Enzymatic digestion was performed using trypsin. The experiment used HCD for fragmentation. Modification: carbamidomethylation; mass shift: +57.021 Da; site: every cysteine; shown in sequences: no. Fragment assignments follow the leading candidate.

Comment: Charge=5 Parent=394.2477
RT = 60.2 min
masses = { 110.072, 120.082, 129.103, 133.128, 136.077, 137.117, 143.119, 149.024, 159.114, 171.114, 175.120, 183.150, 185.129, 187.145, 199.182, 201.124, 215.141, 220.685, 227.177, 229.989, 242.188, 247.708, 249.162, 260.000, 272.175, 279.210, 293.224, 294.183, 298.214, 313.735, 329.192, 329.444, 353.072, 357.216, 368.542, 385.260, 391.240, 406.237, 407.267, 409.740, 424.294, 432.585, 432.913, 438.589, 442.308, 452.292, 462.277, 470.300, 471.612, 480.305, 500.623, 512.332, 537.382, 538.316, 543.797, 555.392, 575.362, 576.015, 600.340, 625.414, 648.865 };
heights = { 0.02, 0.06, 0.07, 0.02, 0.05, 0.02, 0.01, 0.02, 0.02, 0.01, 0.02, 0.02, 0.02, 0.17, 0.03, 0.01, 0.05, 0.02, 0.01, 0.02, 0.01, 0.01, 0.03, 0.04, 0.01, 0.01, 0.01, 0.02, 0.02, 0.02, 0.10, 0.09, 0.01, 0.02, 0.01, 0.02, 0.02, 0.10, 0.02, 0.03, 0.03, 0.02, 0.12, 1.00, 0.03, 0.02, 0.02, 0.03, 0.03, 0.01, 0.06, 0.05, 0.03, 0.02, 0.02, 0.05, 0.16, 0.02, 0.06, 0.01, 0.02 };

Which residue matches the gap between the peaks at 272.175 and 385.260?
The peaks are 113.085 apart, matching leucine or isoleucine (L/I) with residue mass 113.084.

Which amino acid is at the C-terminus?
Arginine (R)

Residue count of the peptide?
Residue count: 17.

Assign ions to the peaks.
m/z 136.077: Y immonium
m/z 175.120: y1
m/z 199.182: int(LL-CO)
m/z 201.124: int(LS)
m/z 227.177: int(LL)
m/z 242.188: b2
m/z 272.175: y2
m/z 368.542: y9+++
m/z 385.260: y3
m/z 406.237: y10+++
m/z 409.740: y7++
m/z 424.294: b8-NH3++
m/z 438.589: y11+++
m/z 442.308: int(KLLS)
m/z 471.612: y12+++
m/z 500.623: y13+++
m/z 537.382: b5-H2O
m/z 538.316: y14+++
m/z 543.797: y9-NH3++
m/z 555.392: b5
m/z 576.015: y15+++
m/z 600.340: y10-NH3++
m/z 648.865: y11-NH3++

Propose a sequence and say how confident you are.
LKLLSVPLREGYGRIPR 0.99

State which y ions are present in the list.
y1, y2, y3, y7, y9, y10, y11, y12, y13, y14 and y15.